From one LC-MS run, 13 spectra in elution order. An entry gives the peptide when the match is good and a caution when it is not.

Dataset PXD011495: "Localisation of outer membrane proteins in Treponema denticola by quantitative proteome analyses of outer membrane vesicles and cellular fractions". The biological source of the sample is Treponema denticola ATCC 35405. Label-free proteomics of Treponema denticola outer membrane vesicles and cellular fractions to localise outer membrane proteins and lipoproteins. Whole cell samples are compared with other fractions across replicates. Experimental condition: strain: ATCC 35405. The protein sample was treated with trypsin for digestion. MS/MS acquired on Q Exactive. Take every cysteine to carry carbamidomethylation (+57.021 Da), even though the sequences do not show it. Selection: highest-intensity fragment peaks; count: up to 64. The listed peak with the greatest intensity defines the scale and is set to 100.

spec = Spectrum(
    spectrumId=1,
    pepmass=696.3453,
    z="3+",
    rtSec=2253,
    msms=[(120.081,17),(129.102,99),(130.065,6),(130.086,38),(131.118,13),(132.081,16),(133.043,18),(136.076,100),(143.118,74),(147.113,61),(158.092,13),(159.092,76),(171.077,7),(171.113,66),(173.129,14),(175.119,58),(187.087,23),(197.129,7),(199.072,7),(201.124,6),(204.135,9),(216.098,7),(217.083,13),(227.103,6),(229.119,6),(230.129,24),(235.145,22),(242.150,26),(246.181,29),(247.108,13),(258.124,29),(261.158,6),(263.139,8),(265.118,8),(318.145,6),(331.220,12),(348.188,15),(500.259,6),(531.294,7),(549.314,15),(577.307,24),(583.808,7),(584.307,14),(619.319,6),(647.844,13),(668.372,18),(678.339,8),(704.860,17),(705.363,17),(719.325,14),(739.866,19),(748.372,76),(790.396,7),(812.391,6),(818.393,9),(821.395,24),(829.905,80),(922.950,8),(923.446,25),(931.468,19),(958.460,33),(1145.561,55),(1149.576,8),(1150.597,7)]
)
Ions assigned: 175.119 y_1, 331.220 y_2, 583.808 y_11 2+, 619.319 y_12 2+, 704.860 y_14 2+, 748.372 y_15 2+, 829.905 y_16 2+, 922.950 y_17 2+, 958.460 y_18 2+, 171.113 b_2, 242.150 b_3, 158.092 y_1-NH3, 500.259 y_4-NH3, 1149.576 y_11-NH3, 739.866 y_15-NH3 2+, 821.395 y_16-NH3 2+, 143.118 a_2, 197.129 internal PV, 216.098 internal GGT, 230.129 internal AW-CO, 258.124 internal AW, 136.076 Y immonium, 159.092 W immonium, 584.307 y_11 2+ M+1, 705.363 y_14 2+ M+1, 923.446 y_17 2+ M+1
Suggested sequence: AVAWYSGNAGGTTHPVGERR isolated at M+1
Match confidence: 0.90
Mods: none
Elemental formula: C90H136N30O28
Monoisotopic mass: 2085.0140 Da
Explained intensity: 55%
Protein: Conserved domain protein (TDE_0572, Q73Q71)
Protein positions: 278-297

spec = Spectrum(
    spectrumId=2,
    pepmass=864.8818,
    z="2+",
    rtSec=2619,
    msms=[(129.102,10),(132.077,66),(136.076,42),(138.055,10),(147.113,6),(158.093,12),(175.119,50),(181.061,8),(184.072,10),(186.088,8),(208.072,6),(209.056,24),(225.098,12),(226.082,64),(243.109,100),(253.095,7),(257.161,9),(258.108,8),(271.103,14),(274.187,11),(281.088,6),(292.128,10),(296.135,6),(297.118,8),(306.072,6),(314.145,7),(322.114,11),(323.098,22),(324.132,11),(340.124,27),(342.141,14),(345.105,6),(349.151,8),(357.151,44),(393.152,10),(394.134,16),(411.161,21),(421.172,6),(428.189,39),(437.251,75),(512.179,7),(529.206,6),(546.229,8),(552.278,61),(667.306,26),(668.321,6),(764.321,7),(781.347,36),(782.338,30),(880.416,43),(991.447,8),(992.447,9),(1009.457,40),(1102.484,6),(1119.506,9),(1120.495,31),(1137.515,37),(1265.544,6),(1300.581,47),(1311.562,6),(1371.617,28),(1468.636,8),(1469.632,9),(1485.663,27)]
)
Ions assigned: 175.119 y_1, 274.187 y_2, 437.251 y_3, 552.278 y_4, 667.306 y_5, 781.347 y_6, 880.416 y_7, 1009.457 y_8, 1137.515 y_9, 1300.581 y_10, 1371.617 y_11, 1485.663 y_12, 243.109 b_2, 357.151 b_3, 428.189 b_4, 158.093 y_1-NH3, 257.161 y_2-NH3, 764.321 y_6-NH3, 991.447 y_8-H2O, 1119.506 y_9-H2O, 1120.495 y_9-NH3, 1468.636 y_12-NH3, 225.098 b_2-H2O, 226.082 b_2-NH3, 340.124 b_3-NH3, 411.161 b_4-NH3, 186.088 internal NA, 258.108 internal QE, 292.128 internal YQ, 314.145 internal QNA, 345.105 internal NDD, 349.151 internal NAY, 421.172 internal YQE, 136.076 Y immonium, 992.447 y_8-H2O M+1, 1469.632 y_12-NH3 M+1
Suggested sequence: NQNAYQEVNDDYVR isolated at M+1
Match confidence: 0.90
Mods: none
Elemental formula: C72H106N22O28
Monoisotopic mass: 1726.7547 Da
Explained intensity: 74%
Protein: lipoate--protein ligase (TDE_2647, Q73JC8)
Protein positions: 47-60

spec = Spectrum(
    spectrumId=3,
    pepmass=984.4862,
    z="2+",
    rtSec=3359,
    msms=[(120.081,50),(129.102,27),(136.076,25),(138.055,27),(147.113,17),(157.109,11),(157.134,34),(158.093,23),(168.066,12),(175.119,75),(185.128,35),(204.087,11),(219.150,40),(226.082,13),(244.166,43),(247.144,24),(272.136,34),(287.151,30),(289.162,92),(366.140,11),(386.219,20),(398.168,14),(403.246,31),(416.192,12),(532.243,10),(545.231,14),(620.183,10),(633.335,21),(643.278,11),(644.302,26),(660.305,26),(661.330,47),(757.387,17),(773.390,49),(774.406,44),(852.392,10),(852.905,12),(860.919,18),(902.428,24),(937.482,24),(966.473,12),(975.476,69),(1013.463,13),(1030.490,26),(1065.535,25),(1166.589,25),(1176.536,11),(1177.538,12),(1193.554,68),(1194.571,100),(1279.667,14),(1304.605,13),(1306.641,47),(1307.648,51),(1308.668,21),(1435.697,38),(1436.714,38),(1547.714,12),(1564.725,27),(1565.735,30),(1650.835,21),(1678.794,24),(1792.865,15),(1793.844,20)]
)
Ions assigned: 175.119 y_1, 289.162 y_2, 532.243 y_4, 660.305 y_5, 773.390 y_6, 902.428 y_7, 1030.490 y_8, 1193.554 y_9, 1306.641 y_10, 1564.725 y_12, 860.919 y_13 2+, 247.144 b_2, 403.246 b_3, 661.330 b_5, 774.406 b_6, 937.482 b_7, 1065.535 b_8, 1194.571 b_9, 1307.648 b_10, 1678.794 b_13, 1792.865 b_14, 157.109 y_1-H2O, 158.093 y_1-NH3, 272.136 y_2-NH3, 643.278 y_5-NH3, 1013.463 y_8-NH3, 1176.536 y_9-NH3, 1547.714 y_12-NH3, 852.392 y_13-NH3 2+, 386.219 b_3-NH3, 644.302 b_5-NH3, 757.387 b_6-NH3, 1177.538 b_9-NH3, 219.150 a_2, 633.335 a_5, 1166.589 a_9, 1279.667 a_10, 975.476 p-NH3 2+, 120.081 F immonium, 136.076 Y immonium, 1565.735 y_12 M+1
Suggested sequence: VFREEIYQEIQNENR isolated at M+1
Match confidence: 0.99
Mods: none
Elemental formula: C85H131N25O29
Monoisotopic mass: 1965.9545 Da
Explained intensity: 73%
Protein: Translational regulator CsrA (csrA, Q73K67)
Protein positions: 42-56

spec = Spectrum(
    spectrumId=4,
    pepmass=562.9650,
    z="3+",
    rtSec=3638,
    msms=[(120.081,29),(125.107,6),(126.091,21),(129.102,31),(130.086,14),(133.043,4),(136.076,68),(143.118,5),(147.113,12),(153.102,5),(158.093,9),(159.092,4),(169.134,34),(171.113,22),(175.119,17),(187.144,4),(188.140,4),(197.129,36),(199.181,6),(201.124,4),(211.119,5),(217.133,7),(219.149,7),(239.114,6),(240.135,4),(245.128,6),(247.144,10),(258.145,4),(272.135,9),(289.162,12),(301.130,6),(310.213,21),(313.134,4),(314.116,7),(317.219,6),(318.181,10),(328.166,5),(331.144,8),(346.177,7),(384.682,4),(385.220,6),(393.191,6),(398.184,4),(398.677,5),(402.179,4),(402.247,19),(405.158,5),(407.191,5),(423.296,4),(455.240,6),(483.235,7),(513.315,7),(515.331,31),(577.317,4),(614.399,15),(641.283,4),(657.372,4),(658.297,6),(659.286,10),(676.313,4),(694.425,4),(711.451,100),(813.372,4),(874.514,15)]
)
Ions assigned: 175.119 y_1, 289.162 y_3, 402.247 y_4, 515.331 y_5, 614.399 y_6, 711.451 y_7, 874.514 y_8, 171.113 b_1, 331.144 b_2, 676.313 b_5, 813.372 b_6, 407.191 b_6 2+, 158.093 y_1-NH3, 272.135 y_3-NH3, 385.220 y_4-NH3, 694.425 y_7-NH3, 313.134 b_2-H2O, 314.116 b_2-NH3, 658.297 b_5-H2O, 659.286 b_5-NH3, 398.184 b_6-H2O 2+, 398.677 b_6-NH3 2+, 143.118 a_1, 169.134 internal PV-CO, 197.129 internal PV, 211.119 internal TH-CO, 217.133 internal PF-CO, 239.114 internal TH, 245.128 internal PF, 301.130 internal HY, 310.213 internal PVI, 328.166 internal PFT-H2O, 346.177 internal PFT, 402.179 internal THY, 405.158 internal CPF, 423.296 internal PVII, 483.235 internal PFTH, 120.081 F immonium, 133.043 C(cam) immonium, 136.076 Y immonium
Suggested sequence: [Acetyl]-KCPFTHYPVIIGGR
Match confidence: 0.90
Mods: acetylation on the N-terminus
Elemental formula: C78H119N21O19S
Monoisotopic mass: 1685.8712 Da
Explained intensity: 76%
Protein: Pyruvate ferredoxin/flavodoxin oxidoreductase family protein (TDE_0665, Q73PY0)
Protein positions: 358-371

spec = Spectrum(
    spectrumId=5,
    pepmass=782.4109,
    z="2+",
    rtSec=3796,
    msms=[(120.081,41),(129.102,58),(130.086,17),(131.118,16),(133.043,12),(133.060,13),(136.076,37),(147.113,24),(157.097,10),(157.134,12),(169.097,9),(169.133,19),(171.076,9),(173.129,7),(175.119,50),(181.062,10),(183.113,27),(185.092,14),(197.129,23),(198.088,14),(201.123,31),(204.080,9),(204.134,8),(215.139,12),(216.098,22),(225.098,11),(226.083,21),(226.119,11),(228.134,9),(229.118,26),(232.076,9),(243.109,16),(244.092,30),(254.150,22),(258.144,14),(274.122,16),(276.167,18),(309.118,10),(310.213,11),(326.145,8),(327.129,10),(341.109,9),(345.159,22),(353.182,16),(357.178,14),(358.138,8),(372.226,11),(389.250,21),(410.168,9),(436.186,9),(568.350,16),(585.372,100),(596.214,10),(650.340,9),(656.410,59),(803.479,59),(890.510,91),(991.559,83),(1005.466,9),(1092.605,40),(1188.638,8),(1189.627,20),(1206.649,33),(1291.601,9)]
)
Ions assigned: 175.119 y_1, 276.167 y_2, 389.250 y_3, 585.372 y_5, 656.410 y_6, 803.479 y_7, 890.510 y_8, 991.559 y_9, 1092.605 y_10, 1206.649 y_11, 229.118 b_2, 357.178 b_3, 372.226 y_3-NH3, 568.350 y_5-NH3, 1188.638 y_11-H2O, 1189.627 y_11-NH3, 201.123 a_2, 169.097 internal AP, 169.133 internal PV-CO, 197.129 internal PV, 198.088 internal NT-H2O, 215.139 internal LT, 216.098 internal NT, 243.109 internal QN, 244.092 internal DQ, 310.213 internal PVL, 358.138 internal DQN, 120.081 F immonium
Suggested sequence: LDQNTTSFAPVLTR isolated at M+1
Match confidence: 0.99
Mods: none
Elemental formula: C68H111N19O23
Monoisotopic mass: 1561.8100 Da
Explained intensity: 63%
Protein: Conserved domain protein (TDE_1725, Q73LY7)
Protein positions: 132-145

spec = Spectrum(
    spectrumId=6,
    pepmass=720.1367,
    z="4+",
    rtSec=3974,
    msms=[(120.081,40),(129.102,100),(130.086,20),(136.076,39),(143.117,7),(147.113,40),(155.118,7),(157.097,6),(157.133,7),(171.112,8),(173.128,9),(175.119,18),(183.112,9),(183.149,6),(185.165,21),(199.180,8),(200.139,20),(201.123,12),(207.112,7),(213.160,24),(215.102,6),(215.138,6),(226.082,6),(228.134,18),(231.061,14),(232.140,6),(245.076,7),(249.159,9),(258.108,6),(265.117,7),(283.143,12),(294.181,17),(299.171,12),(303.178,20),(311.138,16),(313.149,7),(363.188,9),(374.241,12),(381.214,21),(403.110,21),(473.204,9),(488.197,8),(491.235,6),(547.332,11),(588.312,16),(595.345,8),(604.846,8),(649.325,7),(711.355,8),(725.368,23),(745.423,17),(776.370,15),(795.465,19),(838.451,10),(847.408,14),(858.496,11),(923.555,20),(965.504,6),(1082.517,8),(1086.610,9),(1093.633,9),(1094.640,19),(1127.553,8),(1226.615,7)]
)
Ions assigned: 147.113 y_1, 374.241 y_3, 745.423 y_7, 858.496 y_8, 1086.610 y_10, 157.097 b_2, 130.086 y_1-NH3, 129.102 a_2, 299.171 internal IAN, 136.076 Y immonium
Suggested sequence: VGNQEYTVSNTKNNIKEVIANSVNLK isolated at M+1
Match confidence: 0.55
Lower-ranked matches: something else (prob. 0.45)

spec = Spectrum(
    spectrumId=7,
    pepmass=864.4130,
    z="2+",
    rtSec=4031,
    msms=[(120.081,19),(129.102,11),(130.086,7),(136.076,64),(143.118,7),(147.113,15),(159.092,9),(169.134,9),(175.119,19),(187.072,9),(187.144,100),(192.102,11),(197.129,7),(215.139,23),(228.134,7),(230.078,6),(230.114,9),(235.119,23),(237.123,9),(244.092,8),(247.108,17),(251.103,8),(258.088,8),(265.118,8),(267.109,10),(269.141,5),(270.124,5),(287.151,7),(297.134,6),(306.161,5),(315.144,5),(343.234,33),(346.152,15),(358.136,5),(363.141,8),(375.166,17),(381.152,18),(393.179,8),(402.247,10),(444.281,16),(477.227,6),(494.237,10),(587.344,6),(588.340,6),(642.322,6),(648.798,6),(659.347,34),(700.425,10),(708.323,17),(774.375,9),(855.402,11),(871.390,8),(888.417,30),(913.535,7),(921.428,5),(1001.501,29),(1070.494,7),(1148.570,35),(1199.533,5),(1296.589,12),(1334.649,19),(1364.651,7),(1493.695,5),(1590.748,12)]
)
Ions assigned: 175.119 y_1, 402.247 y_3, 659.347 y_5, 774.375 y_6, 888.417 y_7, 1001.501 y_8, 1148.570 y_9, 1334.649 y_10, 265.118 b_2, 393.179 b_3, 642.322 y_5-NH3, 871.390 y_7-NH3, 247.108 b_2-H2O, 375.166 b_3-H2O, 237.123 a_2, 855.402 p-NH3 2+, 228.134 internal IN, 230.078 internal ND, 230.114 internal TQ, 244.092 internal DQ, 287.151 internal QW-CO, 315.144 internal QW, 358.136 internal NDQ, 120.081 F immonium, 136.076 Y immonium, 159.092 W immonium
Suggested sequence: YTQWFINDQENIR isolated at M+1
Match confidence: 0.99
Mods: none
Elemental formula: C78H111N21O24
Monoisotopic mass: 1725.8111 Da
Explained intensity: 46%
Protein: Uncharacterized protein (TDE_1389, Q73MW7)
Protein positions: 96-108

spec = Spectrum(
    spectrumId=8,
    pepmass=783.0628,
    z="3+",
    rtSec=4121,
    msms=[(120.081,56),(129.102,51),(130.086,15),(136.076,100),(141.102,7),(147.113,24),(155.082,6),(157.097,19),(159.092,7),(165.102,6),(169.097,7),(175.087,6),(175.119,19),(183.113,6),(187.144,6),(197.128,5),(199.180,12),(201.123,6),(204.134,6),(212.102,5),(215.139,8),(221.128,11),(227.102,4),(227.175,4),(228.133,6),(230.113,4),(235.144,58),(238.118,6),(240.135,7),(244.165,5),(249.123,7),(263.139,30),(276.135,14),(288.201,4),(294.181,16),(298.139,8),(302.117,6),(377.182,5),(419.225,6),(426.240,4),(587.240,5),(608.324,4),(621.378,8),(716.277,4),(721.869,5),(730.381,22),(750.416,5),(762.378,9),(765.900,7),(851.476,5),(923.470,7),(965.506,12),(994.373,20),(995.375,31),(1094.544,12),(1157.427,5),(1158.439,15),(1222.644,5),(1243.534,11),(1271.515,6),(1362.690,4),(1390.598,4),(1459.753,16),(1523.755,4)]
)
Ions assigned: 175.119 y_1, 288.201 y_2, 621.378 y_5, 750.416 y_6, 851.476 y_7, 426.240 y_7 2+, 965.506 y_8, 1094.544 y_9, 1222.644 y_10, 1523.755 y_13, 762.378 y_13 2+, 263.139 b_2, 1459.753 y_13-CH4SO, 730.381 y_13-CH4SO 2+, 235.144 a_2, 141.102 internal AP-CO, 155.082 internal PG, 169.097 internal AP, 187.144 internal LT-CO, 197.128 internal LT-H2O, 215.139 internal LT, 221.128 internal TF-CO, 249.123 internal TF, 276.135 internal FQ, 302.117 internal PGM[Oxidation], 377.182 internal TFQ, 120.081 F immonium, 136.076 Y immonium
Suggested sequence: YVLTFQAPGM[Oxidation]KENTEAYVLR isolated at M+1
Match confidence: 0.80
Lower-ranked matches: YVLTFQAP[Oxidation]GMKENTEAYVLR isolated at M+1 (prob. 0.10); YVLTFQ[Deamidated]APGM[Oxidation]KENTEAYVLR (prob. 0.10)
Protein: Na/Pi cotransporter family protein (TDE_1964, Q73LA1)
Protein positions: 327-346

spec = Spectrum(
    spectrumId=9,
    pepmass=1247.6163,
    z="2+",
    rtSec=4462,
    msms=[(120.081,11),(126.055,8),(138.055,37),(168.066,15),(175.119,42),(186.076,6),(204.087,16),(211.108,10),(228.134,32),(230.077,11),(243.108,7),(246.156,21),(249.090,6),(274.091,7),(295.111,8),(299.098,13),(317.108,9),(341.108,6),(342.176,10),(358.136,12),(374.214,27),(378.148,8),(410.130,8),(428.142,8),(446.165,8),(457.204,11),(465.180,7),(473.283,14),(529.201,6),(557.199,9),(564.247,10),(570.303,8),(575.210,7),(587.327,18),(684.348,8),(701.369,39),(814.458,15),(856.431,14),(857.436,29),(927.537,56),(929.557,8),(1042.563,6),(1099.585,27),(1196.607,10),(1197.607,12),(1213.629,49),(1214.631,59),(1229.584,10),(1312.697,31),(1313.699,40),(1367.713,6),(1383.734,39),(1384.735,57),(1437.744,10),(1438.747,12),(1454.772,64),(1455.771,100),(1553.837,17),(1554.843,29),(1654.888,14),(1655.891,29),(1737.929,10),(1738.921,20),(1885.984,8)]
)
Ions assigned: 175.119 y_1, 246.156 y_2, 374.214 y_3, 473.283 y_4, 587.327 y_5, 701.369 y_6, 814.458 y_7, 927.537 y_8, 1042.563 y_9, 1099.585 y_10, 1213.629 y_11, 1312.697 y_12, 1383.734 y_13, 1454.772 y_14, 1553.837 y_15, 1654.888 y_16, 228.134 b_2, 342.176 b_3, 457.204 b_4, 570.303 y_5-NH3, 684.348 y_6-NH3, 1196.607 y_11-NH3, 1437.744 y_14-NH3, 1737.929 y_17-CH4SO, 211.108 b_2-NH3, 230.077 internal ND, 243.108 internal QN, 249.090 internal M[Oxidation]T, 295.111 internal FM[Oxidation], 299.098 internal NDS-H2O, 317.108 internal NDS, 358.136 internal QND, 120.081 F immonium, 1197.607 y_11-NH3 M+1, 1214.631 y_11 M+1, 1313.699 y_12 M+1, 1384.735 y_13 M+1, 1438.747 y_14-NH3 M+1, 1455.771 y_14 M+1, 1554.843 y_15 M+1, 1655.891 y_16 M+1, 1738.921 y_17-CH4SO M+1
Suggested sequence: VQNDSFM[Oxidation]TVAAVNGDLINNVQAR isolated at M+2
Match confidence: 0.99
Mods: oxidation on M7
Elemental formula: C104H170N32O37S
Monoisotopic mass: 2491.2125 Da
Explained intensity: 81%
Protein: TldD/PmbA family protein (TDE_1293, Q73N62)
Protein positions: 21-43

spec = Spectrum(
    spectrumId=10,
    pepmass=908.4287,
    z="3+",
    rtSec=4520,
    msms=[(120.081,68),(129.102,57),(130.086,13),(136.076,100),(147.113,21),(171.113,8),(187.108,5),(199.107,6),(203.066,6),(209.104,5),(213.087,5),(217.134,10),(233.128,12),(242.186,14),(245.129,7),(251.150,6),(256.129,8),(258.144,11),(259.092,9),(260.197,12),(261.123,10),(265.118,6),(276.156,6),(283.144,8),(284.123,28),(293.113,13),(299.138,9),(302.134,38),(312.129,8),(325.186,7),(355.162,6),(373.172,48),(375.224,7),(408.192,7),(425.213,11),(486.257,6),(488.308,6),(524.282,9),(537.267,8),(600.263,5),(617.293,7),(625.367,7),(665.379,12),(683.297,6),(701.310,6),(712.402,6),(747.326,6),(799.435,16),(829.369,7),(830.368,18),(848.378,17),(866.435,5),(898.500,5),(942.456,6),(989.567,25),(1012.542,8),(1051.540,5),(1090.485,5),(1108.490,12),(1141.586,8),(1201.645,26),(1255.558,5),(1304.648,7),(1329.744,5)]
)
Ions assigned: 147.113 y_1, 276.156 y_2, 375.224 y_3, 488.308 y_4, 625.367 y_5, 712.402 y_6, 799.435 y_7, 898.500 y_8, 1012.542 y_9, 1141.586 y_10, 1304.648 y_11, 245.129 b_2, 747.326 b_8, 848.378 b_9, 1108.490 b_11, 1255.558 b_12, 129.102 y_1-H2O, 130.086 y_1-NH3, 258.144 y_2-H2O, 830.368 b_9-H2O, 1090.485 b_11-H2O, 217.134 a_2, 171.113 internal PT-CO, 187.108 internal VS, 199.107 internal PT, 233.128 internal PY-CO, 251.150 internal HL, 256.129 internal PTG, 261.123 internal PY, 265.118 internal YE-CO, 293.113 internal YE, 312.129 internal SSH, 408.192 internal PYF, 425.213 internal SSHL, 120.081 F immonium, 136.076 Y immonium
Suggested sequence: FPTGGTGETPYFYYENVSSHLVEK isolated at M+1
Match confidence: 0.99
Mods: none
Elemental formula: C126H176N28O40
Monoisotopic mass: 2721.2599 Da
Explained intensity: 61%
Protein: NAD glycohydrolase translocation F5/8 type C domain-containing protein (TDE_1705, Q73M06)
Protein positions: 150-173

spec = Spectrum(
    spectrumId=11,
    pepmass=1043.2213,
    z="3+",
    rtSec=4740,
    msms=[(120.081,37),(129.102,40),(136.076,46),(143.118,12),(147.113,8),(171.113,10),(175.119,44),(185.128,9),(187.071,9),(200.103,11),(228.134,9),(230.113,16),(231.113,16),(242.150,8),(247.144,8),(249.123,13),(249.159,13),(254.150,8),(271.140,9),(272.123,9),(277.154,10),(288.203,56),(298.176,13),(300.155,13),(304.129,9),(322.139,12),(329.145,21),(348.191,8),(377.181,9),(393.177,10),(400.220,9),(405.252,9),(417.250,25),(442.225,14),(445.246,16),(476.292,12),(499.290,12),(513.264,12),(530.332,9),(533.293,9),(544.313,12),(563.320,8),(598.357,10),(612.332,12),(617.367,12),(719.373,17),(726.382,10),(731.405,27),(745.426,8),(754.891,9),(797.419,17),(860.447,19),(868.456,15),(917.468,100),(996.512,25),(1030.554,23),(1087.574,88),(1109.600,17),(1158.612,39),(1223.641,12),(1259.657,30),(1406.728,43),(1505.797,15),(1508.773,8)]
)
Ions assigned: 175.119 y_1, 288.203 y_2, 417.250 y_3, 530.332 y_4, 617.367 y_5, 731.405 y_6, 860.447 y_7, 917.468 y_8, 1030.554 y_9, 1087.574 y_10, 1158.612 y_11, 1259.657 y_12, 1406.728 y_13, 1505.797 y_14, 405.252 b_3, 476.292 b_4, 563.320 b_5, 726.382 b_6, 797.419 b_7, 868.456 b_8, 996.512 b_9, 1109.600 b_10, 1223.641 b_12, 719.373 b_14 2+, 1508.773 b_15, 754.891 b_15 2+, 400.220 y_3-NH3, 143.118 internal LG-CO, 171.113 internal LG, 185.128 internal IA, 187.071 internal DA, 200.103 internal AQ, 228.134 internal LGG, 230.113 internal TAG, 231.113 internal FT-H2O, 242.150 internal QL, 247.144 internal VF, 249.123 internal FT, 249.159 internal YI-CO, 271.140 internal AAQ, 272.123 internal GVD, 277.154 internal YI, 300.155 internal DAL, 304.129 internal ASY-H2O, 322.139 internal ASY, 329.145 internal GGVD, 348.191 internal YIA, 377.181 internal FTAG, 393.177 internal ASYA, 120.081 F immonium, 136.076 Y immonium
Suggested sequence: KYIASYAAQLGGVDALVFTAGIGENSIELR isolated at M+1
Match confidence: 0.99
Mods: none
Elemental formula: C141H224N36O44
Monoisotopic mass: 3125.6397 Da
Explained intensity: 86%
Protein: Acetate kinase (ackA, Q73P66)
Protein positions: 311-340

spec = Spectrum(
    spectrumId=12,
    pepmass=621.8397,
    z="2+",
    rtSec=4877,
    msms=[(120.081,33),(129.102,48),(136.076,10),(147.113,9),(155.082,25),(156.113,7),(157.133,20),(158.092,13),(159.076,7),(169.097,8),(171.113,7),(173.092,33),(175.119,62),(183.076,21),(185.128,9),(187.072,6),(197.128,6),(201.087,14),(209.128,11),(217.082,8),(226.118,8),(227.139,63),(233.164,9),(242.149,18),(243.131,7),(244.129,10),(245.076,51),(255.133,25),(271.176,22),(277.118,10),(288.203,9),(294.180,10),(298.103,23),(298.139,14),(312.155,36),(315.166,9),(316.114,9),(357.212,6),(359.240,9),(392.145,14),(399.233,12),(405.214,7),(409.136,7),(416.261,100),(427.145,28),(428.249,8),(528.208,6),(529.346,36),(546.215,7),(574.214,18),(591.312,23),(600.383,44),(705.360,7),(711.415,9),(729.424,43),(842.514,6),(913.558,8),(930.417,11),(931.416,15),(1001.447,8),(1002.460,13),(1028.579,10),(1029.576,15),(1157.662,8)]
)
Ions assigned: 147.113 y_1, 294.180 y_2, 591.312 y_5, 705.360 y_6, 255.133 b_2, 312.155 b_3, 129.102 y_1-H2O, 405.214 y_3-H2O, 227.139 a_2, 120.081 F immonium
Suggested sequence: [Delta:H(2)C(2)]-DLGLLNPAEFK
Match confidence: 0.70
Lower-ranked matches: something else (prob. 0.30)

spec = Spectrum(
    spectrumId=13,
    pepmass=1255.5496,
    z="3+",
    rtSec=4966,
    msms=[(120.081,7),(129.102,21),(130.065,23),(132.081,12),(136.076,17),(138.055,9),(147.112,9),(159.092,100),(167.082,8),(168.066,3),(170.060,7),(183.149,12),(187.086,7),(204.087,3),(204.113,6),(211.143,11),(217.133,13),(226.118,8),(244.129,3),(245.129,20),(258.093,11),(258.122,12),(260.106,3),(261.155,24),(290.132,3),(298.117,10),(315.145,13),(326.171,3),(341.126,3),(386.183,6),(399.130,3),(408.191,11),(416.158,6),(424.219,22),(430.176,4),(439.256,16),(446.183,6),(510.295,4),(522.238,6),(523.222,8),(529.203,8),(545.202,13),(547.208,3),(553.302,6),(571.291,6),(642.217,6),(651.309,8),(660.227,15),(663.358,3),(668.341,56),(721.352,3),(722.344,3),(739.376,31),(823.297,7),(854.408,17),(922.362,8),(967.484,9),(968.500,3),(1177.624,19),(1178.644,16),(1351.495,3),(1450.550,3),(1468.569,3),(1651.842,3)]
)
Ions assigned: 147.112 y_1, 261.155 y_2, 424.219 y_3, 571.291 y_4, 668.341 y_5, 739.376 y_6, 854.408 y_7, 967.484 y_8, 1177.624 y_10, 547.208 b_5, 1468.569 b_13, 129.102 y_1-H2O, 244.129 y_2-NH3, 651.309 y_5-NH3, 722.344 y_6-NH3, 529.203 b_5-H2O, 1351.495 b_12-H2O, 1450.550 b_13-H2O, 183.149 internal PL-CO, 211.143 internal PL, 217.133 internal PF-CO, 245.129 internal PF, 258.122 internal WA, 260.106 internal QM, 315.145 internal WQ, 326.171 internal DPL, 386.183 internal AWQ, 408.191 internal PFY, 416.158 internal WND, 430.176 internal PCTA, 439.256 internal DPLL, 446.183 internal WQM, 510.295 internal PLLDA, 522.238 internal PFYN, 545.202 internal PCTAD, 660.227 internal PCTADD, 120.081 F immonium, 136.076 Y immonium, 159.092 W immonium
Suggested sequence: WSDGTPCTADDYVWAWQMWNDPLLDAPFYNK isolated at M+2
Match confidence: 0.85
Lower-ranked matches: something else (prob. 0.15)
Mods: only the fixed ones
Elemental formula: C174H232N40O51S2
Monoisotopic mass: 3761.6232 Da
Explained intensity: 75%
Protein: Oligopeptide/dipeptide ABC transporter, periplasmic peptide-binding protein, putative (TDE_0985, Q73P15)
Protein positions: 159-189